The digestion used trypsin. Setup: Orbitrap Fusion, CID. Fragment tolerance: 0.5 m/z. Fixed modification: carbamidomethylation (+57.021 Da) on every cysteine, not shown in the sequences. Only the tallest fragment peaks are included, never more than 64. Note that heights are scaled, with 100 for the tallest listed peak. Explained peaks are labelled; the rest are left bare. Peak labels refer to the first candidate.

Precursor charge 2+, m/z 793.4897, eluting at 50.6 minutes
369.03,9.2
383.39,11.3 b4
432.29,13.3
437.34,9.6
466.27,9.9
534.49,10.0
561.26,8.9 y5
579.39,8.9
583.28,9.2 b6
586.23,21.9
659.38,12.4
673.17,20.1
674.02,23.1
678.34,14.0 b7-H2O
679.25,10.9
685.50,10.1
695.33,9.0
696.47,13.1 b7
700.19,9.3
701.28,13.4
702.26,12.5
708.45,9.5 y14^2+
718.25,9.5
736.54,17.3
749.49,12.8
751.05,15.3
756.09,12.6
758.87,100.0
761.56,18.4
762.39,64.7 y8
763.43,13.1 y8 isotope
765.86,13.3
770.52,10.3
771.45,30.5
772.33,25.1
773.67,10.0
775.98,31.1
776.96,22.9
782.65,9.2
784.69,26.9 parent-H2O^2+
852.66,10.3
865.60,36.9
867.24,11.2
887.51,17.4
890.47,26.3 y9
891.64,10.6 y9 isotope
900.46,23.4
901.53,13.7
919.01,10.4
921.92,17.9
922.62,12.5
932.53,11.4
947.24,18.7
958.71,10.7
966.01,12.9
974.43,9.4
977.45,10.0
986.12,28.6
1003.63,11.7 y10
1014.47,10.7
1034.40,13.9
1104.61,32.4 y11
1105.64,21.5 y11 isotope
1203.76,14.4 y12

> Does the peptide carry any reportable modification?
No.

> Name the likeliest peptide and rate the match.
#1 IGVLVTLKGGSTELAK (0.99)

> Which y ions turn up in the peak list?
y5, y8, y9, y10, y11, y12 and y14.

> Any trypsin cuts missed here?
1; cleavage was missed after K8.

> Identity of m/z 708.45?
m/z 708.45, ion y14^2+, the last 14 residues (VLVTLKGGSTELAK), charge 2+.